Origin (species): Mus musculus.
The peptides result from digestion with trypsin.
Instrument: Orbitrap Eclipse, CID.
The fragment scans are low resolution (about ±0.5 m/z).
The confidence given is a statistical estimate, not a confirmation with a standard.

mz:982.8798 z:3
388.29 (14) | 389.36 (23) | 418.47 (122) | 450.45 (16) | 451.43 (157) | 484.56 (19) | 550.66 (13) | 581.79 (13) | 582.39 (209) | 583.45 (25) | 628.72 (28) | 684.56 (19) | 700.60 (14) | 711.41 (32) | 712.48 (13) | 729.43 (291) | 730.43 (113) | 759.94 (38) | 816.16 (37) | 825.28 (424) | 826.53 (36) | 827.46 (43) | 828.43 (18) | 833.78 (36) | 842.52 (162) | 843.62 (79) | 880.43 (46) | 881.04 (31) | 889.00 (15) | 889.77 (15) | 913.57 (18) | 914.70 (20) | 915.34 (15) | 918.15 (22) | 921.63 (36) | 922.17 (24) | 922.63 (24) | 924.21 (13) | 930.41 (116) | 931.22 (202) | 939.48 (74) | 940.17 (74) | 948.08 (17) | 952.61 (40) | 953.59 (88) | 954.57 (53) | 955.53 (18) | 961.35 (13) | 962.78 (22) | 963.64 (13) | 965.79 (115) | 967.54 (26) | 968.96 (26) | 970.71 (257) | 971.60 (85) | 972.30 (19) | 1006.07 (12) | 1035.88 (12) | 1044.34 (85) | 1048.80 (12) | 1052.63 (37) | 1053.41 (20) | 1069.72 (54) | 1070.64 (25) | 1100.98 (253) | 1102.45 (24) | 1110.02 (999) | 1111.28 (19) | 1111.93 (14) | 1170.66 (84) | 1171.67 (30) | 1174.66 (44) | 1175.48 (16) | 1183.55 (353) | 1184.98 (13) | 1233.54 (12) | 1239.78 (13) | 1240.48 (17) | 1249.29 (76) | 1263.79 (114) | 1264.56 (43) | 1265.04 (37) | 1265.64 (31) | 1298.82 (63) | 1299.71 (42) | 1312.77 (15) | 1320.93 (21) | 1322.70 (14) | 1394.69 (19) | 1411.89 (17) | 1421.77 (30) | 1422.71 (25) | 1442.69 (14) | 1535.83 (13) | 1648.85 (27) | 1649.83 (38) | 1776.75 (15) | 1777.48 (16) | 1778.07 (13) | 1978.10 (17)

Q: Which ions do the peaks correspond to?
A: 451.43 is y1; 582.39 is y2; 729.43 is y3; 970.71 is y5; 1069.72 is y6; 1170.66 is y7; 1298.82 is y8; 418.47 is b1; 628.72 is b3; 827.46 is b5; 1263.79 is b9; 1320.93 is b10; 1421.77 is b11; 1648.85 is b13; 825.28 is b13 2+; 939.48 is b15 2+; 1110.02 is b18 2+; 1183.55 is b19 2+; 952.61 is y5-H2O; 953.59 is y5-NH3; 967.54 is b7-H2O; 816.16 is b13-H2O 2+; 930.41 is b15-H2O 2+; 1044.34 is b17-H2O 2+; 842.52 is y4 or y12 2+; 1100.98 is b18-H2O 2+ or b8; 583.45 is y2 13C; 730.43 is y3 13C; 828.43 is b5 13C; 954.57 is y5-NH3 13C; 971.60 is y5 13C; 1070.64 is y6 13C; 1171.67 is y7 13C; 1299.71 is y8 13C; 1422.71 is b11 13C

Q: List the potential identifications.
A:
1. (+304.21)-LPLAQSADYGTNLQTVQLFMK(+304.21) 99%